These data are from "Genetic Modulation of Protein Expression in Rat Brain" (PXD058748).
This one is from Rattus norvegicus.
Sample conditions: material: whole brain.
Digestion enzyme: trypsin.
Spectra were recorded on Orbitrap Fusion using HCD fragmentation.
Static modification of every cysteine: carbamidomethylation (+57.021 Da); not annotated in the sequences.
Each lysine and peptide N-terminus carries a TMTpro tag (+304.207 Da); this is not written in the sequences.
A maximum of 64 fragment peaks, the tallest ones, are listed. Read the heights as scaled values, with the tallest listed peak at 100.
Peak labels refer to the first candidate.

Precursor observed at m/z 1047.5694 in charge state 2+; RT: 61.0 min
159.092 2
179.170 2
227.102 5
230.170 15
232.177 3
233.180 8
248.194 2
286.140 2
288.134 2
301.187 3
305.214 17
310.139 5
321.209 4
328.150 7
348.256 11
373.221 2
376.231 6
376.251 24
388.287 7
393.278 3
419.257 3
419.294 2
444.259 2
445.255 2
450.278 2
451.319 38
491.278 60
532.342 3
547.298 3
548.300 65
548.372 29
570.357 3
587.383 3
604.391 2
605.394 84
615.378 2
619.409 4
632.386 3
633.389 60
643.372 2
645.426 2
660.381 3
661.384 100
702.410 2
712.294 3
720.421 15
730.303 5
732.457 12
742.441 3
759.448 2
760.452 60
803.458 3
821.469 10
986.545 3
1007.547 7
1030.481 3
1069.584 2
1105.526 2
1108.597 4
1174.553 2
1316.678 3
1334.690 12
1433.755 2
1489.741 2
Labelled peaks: 451.319 = y1, 548.372 = y2, 605.394 = y3, 720.421 = y4, 821.469 = y5, 1007.547 = y6, 1108.597 = y7, 1334.690 = y9, 1433.755 = y10, 376.251 = b1, 491.278 = b2, 548.300 = b3, 661.384 = b4, 760.452 = b5, 986.545 = b7, 1489.741 = b11, 587.383 = y3-H2O, 702.410 = y4-H2O, 803.458 = y5-H2O, 1316.678 = y9-H2O, 643.372 = b4-H2O, 742.441 = b5-H2O, 1069.584 = b8-H2O, 348.256 = a1, 633.389 = a4, 732.457 = a5, 227.102 = int. PE, 286.140 = int. DGI, 288.134 = int. TW, 310.139 = int. PET-H2O, 328.150 = int. PET, 730.303 = int. PETWTD, 159.092 = imm. W, 305.214 = cleaved tag
Best match: ADGIVPETWTDGPK
Match probability: 0.99
Monoisotopic mass: 2093.1290 Da | Precursor mass error: -2.3 ppm | Bonds covered: 12 of 13 | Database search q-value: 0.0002 | Protein's organism: Rattus norvegicus | Observed mass: 2093.124 Da | Order not fixed by the main ion series: P6-E7